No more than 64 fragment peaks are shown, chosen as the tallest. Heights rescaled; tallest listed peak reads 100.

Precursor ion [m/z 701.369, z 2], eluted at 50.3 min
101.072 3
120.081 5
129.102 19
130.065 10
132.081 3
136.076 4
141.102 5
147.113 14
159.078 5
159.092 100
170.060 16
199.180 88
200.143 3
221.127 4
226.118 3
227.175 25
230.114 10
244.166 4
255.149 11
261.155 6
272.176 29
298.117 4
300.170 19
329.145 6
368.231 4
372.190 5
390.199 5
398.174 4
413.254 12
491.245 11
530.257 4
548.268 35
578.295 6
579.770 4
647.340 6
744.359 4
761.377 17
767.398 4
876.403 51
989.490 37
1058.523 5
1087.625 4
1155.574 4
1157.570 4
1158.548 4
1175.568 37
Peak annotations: 147.113 = y1 +K; 261.155 = y2 +N; 390.199 = y3 +E; 491.245 = y4 +T; 548.268 = y5 +G; 647.340 = y6 +V; 761.377 = y7 +N; 876.403 = y8 +D; 989.490 = y9 +L; 1175.568 = y10 +W; 227.175 = b2 +II; 413.254 = b3 +W; 129.102 = y1-H2O; 372.190 = y3-H2O; 530.257 = y5-H2O; 1158.548 = y10-NH3; 579.770 = y10-NH3++; 199.180 = a2; 272.176 = int IW-CO; 300.170 = int IW; 329.145 = int DNV; 159.092 = Imm-W
Leading candidate: IIWLDNVGTENK, 0.99
Modifications: none
Formula: C63H100N16O20
Calculated monoisotopic mass: 1400.7300 Da
Matched intensity: 81%
Backbone bonds with an ion: 10 of 11
Species: Saccharomyces cerevisiae
Precursor neutral mass: 1400.723 Da
Residues whose order the peaks leave open: none

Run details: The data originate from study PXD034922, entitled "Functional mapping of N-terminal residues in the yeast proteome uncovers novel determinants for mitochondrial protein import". Source species: Saccharomyces cerevisiae. Conditions of this sample: strain: BY4741; material: cells; genotype: ARD1-protein A tagged; treatment: bait Ard1p (NatA); extract: IgG affinity purification of translating ribosomes (sel-TRAP). The protease here was trypsin. Instrument and fragmentation method: Q Exactive, HCD.